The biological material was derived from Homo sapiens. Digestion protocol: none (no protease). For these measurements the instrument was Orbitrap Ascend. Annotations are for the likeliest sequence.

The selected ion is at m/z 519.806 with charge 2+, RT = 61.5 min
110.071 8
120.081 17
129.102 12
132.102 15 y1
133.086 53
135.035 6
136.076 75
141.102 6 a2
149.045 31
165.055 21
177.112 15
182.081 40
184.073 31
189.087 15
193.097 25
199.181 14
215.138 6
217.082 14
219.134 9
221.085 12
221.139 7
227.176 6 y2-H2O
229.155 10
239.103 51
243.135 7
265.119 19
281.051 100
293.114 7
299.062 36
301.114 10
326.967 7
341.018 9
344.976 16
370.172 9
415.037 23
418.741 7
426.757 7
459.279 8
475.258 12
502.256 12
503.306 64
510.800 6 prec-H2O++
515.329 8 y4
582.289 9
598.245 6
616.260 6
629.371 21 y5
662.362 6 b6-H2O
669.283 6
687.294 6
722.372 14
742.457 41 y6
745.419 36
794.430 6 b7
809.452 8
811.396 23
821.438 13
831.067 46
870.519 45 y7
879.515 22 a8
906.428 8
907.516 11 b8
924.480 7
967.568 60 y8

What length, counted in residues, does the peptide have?
9 residues.

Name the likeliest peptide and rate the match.
  APQINRNLI [99%]

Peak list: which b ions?
b7 and b8.

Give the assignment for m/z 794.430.
m/z 794.430 corresponds to b7, i.e. the first 7 residues (APQINRN), charge 1+.